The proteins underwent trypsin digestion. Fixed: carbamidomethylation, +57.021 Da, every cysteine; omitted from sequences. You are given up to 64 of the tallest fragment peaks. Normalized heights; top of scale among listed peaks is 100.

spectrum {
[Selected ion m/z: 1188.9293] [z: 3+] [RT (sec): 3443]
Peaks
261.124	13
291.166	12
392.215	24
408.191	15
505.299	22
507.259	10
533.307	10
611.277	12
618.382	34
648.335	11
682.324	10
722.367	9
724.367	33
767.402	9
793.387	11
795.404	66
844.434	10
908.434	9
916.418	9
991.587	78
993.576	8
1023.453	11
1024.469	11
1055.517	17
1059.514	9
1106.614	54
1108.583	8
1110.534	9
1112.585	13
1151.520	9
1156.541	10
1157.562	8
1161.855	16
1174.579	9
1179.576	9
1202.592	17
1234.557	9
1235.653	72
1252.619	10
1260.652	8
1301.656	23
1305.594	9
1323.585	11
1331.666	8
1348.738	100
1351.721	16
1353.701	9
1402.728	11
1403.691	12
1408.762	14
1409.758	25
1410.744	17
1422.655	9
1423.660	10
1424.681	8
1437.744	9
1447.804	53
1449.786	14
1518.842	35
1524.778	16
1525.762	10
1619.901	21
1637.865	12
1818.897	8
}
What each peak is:
291.166	y3 +SGK
392.215	y4 +T
505.299	y5 +L
618.382	y6 +L
991.587	y9 +PYI
1106.614	y10 +D
1235.653	y11 +E
1348.738	y12 +L
1447.804	y13 +V
1518.842	y14 +A
1619.901	y15 +T
611.277	b5
724.367	b6 +I
795.404	b7 +A
1055.517	b9 +PY
1202.592	b10 +F
1301.656	b11 +V
261.124	internal PY
408.191	internal PYF
507.259	internal PYFV
Putative peptide: FDKGYIAPYFVTNADDQTAVLEDPYILLTSGK (prob. 0.99)
Error: -1.4 ppm | Bonds covered: 17 of 31 | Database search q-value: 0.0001 | Measured neutral mass: 3563.766 Da | Order taken from the database: F1-Y5, P8-Y9, T12-Q17, P24-I26, S30-K32